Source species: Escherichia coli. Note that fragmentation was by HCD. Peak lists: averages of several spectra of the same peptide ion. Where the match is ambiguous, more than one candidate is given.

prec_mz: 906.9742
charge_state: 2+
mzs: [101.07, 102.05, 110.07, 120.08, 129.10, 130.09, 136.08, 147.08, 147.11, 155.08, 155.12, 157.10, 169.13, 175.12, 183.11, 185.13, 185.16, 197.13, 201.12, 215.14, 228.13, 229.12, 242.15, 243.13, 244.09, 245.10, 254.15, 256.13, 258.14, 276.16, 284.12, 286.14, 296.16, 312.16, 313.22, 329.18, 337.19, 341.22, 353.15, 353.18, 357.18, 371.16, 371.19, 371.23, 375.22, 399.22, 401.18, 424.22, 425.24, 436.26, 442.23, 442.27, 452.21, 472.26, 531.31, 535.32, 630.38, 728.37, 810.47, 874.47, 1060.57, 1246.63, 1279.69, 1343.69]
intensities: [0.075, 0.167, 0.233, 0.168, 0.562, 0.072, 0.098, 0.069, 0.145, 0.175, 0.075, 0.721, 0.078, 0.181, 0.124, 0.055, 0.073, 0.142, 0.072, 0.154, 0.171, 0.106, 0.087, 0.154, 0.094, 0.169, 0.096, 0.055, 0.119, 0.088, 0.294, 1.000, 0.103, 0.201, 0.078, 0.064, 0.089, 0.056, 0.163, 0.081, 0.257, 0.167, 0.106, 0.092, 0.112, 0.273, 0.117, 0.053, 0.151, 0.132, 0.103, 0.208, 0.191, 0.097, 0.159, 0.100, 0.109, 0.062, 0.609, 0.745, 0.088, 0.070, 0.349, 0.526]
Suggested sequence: GVELAPGESVPM(ox)VGVVEK
How sure: 0.99
Calculated mass: 1811.9339 Da
Taxon: Escherichia coli
Residues whose order the peaks leave open: G1-V2, G7-E8, S9-V10, P11-M12, G14-V15
Peak assignments: y1 +K 147.11; y2 +E 276.16; y3 +V 375.22; y5 +GV 531.31; y6 +V 630.38; y8 +PM(ox) 874.47; y10 +SV 1060.57; y12 +GE 1246.63; y13 +P 1343.69; b2 +GV 157.10; b3 +E 286.14; b4 +L 399.22; y1-NH3 130.09; y8-CH4SO 810.47; y13-CH4SO 1279.69; a2 129.10; a3 258.14; a4 371.23; int. PG 155.08; int. VP-CO 169.13; int. LA 185.13; int. VP 197.13; int. VE-CO 201.12; int. EL-CO 215.14; int. VE 229.12; int. EL 243.13; int. PM(ox) 245.10; int. PGE 284.12; int. PGES 371.16; int. PM(ox)VG 401.18; imm(E) 102.05